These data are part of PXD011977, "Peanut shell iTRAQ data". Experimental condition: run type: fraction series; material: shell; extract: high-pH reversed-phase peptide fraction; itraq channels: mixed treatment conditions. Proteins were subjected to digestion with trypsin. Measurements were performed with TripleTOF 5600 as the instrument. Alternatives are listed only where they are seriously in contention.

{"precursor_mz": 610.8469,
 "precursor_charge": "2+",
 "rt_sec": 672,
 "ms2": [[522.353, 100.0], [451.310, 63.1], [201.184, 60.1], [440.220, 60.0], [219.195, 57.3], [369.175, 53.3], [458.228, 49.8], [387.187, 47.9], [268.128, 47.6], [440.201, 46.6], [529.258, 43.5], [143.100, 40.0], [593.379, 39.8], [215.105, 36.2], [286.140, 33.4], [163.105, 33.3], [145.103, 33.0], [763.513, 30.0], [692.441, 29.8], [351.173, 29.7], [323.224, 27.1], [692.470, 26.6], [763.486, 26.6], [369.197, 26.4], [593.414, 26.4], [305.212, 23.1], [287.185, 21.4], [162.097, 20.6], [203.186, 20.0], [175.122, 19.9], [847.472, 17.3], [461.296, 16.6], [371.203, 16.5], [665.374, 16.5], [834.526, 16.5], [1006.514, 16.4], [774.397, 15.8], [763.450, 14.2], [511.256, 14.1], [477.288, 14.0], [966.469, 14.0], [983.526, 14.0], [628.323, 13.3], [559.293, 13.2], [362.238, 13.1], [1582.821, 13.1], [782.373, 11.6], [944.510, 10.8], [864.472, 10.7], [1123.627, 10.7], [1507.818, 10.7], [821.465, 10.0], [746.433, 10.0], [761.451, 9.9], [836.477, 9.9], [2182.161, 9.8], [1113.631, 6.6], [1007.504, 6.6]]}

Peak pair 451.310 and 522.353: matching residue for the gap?
The observed gap, 71.043, agrees with the residue mass of alanine (A), 71.037.

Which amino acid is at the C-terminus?
Lysine, K.

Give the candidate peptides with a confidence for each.
(ac)-ATATAAVAAK(itraq8)
How sure: secure, 99%

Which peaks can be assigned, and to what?
b2 215.105; b3-H2O 268.128; b3 286.140; cleaved tag 305.212; b4-H2O 369.175; b4 387.187; b5-H2O 440.220; y1 451.310; b5 458.228; b6-H2O 511.256; y2 522.353; b6 529.258; b7 628.323; y4 692.470; y5 763.486; y6 834.526

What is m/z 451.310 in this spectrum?
mz=451.310; ion=y1; description=the last residue (K), charge 1+

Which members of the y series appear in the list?
y1, y2, y4, y5 and y6.

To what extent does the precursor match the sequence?
The calculated m/z comes out at 610.8612, for an error of -23.5 ppm.